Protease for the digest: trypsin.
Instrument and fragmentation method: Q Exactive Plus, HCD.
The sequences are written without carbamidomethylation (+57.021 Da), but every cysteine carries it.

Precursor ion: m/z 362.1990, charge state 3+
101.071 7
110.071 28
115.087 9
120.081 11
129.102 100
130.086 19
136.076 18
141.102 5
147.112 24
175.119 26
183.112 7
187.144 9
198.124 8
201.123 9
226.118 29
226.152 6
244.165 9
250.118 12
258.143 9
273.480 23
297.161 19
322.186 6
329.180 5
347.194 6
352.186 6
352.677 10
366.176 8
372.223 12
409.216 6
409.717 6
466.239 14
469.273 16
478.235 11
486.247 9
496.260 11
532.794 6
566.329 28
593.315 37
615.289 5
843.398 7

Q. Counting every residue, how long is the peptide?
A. 9 residues in total.

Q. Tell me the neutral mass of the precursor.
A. 1083.575 Da, where the mass equals 3 times (m/z − 1.00728).

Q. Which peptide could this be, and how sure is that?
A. IKDLHMAEK
Certainty: high, 99%
Could also be: -

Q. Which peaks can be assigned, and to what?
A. immonium H (110.071), y1-H2O (129.102), y1-NH3 (130.086), y1 (147.112), y2-H2O (258.143), y3-H2O (329.180), y3 (347.194), int. DLH (366.176), y4 (478.235), y8++ (486.247), y5 (615.289), y7 (843.398)

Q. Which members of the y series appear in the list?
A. y1, y3, y4, y5, y7 and y8.

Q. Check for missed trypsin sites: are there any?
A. 1 left uncut: after K2.